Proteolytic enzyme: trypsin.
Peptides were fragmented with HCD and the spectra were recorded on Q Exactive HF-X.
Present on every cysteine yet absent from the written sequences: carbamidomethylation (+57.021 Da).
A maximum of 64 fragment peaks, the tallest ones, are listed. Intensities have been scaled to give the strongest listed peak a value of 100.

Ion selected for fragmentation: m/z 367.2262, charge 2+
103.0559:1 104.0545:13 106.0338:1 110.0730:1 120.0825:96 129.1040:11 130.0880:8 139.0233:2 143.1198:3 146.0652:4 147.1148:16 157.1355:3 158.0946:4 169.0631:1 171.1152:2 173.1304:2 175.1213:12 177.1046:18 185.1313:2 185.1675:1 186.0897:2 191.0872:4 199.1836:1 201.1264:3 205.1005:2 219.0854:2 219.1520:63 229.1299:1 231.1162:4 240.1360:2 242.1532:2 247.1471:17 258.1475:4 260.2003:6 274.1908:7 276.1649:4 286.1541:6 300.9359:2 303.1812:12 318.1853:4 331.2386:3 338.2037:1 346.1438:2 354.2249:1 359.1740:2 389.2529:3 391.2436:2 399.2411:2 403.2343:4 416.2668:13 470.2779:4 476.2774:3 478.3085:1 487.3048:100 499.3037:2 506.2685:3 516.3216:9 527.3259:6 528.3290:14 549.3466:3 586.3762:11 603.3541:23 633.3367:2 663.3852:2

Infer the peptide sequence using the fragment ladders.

The 2+ precursor at m/z 367.2262 corresponds to a neutral mass of 732.438 Da.

From a start of water plus a proton (19.018), the y ions read from the C-terminal end:
y1 175.1213: +156.1035 = R
y? 303.1812: +128.0599 = a gap that could be Q, or A + G
y? 416.2668: +113.0856 = L/I
y? 487.3048: +71.0380 = A
y? 586.3762: +99.0714 = V
Final y -> MH+: 147.07 = F

b series | from N-terminus | start H+ (1.007):
b2 247.1471: +246.1398 = a gap that could be F + V
b3 318.1853: +71.0382 = A

Result: FVAL<gap 128.0599>R, incomplete where a mass is shown. Each L may be isoleucine.

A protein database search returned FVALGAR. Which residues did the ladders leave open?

128.0599 = GA (calculated 128.059)
Calculated mass 732.428 Da; observed 732.438 Da.

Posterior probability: 0.99
Peak identities: 487.30: y5, 120.08: imm F, 219.15: a2, 247.15: b2, 416.27: y4, 175.12: y1, 303.18: y3, 586.38: y6, 286.15: y3-17, 158.09: y1-17, 318.19: b3, 470.28: b5-18, 143.12: int. VA-28, 157.14: int. AL-28, 242.15: int. ALG, 185.13: int. AL, 171.12: int. VA, 399.24: y4-17, 229.13: y2-17